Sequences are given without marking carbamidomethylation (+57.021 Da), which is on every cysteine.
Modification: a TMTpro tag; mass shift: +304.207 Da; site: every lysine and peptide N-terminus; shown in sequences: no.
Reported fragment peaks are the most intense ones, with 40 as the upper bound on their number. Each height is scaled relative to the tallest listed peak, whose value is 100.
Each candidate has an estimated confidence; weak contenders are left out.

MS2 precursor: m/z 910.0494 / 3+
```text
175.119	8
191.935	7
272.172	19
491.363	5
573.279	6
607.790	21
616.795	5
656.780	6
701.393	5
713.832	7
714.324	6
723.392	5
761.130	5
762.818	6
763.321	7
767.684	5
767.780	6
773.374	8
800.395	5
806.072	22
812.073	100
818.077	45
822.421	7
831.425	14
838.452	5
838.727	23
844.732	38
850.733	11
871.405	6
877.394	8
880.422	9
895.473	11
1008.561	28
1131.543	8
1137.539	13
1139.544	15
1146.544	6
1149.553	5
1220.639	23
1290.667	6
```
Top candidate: T[+79.9663]NSS[+79.9663]DSERS[+79.9663]PDLGHSTQIPR (unlikely) or T[+79.9663]NS[+79.9663]SDSERS[+79.9663]PDLGHSTQIPR (unlikely) or TNS[+79.9663]S[+79.9663]DSERS[+79.9663]PDLGHSTQIPR (unlikely) or T[+79.9663]NSSDS[+79.9663]ERS[+79.9663]PDLGHSTQIPR (unlikely)
The peaks do not settle the modification site.
Peak identities, taking the likeliest candidate: y1 (175.119), y2 (272.172), y6 (701.393), y7 (838.452), y8 (895.473), y9 (1008.561), y11 (1220.639), y15-H3PO4²⁺ (831.425), y15-H2O²⁺ (871.405), precursor-H3PO4³⁺ (877.394)

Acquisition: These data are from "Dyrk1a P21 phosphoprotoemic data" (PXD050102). Taxon: Mus musculus. The sample: material: whole brain; time: postnatal day 21; extract: phosphopeptide immunoaffinity enrichment. Proteins were subjected to digestion with trypsin. Instrument used: Orbitrap Fusion. Fragmentation used: HCD.